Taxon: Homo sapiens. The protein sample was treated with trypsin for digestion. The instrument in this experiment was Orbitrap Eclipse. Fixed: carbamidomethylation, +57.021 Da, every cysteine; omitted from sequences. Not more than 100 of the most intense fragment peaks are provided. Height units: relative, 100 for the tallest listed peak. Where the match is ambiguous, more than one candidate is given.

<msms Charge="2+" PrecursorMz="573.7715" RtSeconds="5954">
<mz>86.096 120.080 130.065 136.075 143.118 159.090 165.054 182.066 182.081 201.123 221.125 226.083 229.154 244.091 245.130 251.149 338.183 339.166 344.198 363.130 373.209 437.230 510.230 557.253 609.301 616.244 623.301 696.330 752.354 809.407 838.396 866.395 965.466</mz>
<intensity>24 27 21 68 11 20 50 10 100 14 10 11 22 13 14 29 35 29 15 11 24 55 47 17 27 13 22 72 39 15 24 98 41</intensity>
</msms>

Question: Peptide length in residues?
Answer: 8 amino acid residues.

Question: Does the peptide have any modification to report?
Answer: Negative.

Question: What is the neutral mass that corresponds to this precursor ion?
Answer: 1145.528 Da, found by subtracting 1.00728 from the m/z and multiplying the difference by 2.

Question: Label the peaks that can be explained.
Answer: 182.081 y1, 251.149 b2, 437.230 b3, 623.301 b4, 752.354 b5, 866.395 b6, 965.466 b7, 838.396 a6, 226.083 internal EN-18, 244.091 internal EN, 86.096 L/I immonium, 136.075 Y immonium, 159.090 W immonium

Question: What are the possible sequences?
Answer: IHWWENVY (99%)

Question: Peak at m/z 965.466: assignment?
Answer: That peak, m/z 965.466, is b7: the first 7 residues (IHWWENV), charge 1+.

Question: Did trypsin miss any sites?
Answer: Count: 0.

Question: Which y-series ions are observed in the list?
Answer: y1.

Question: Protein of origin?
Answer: Protein arginine N-methyltransferase 1 (PRMT1, Q99873), residues 213 to 220; number of other genes with the same peptide: 1.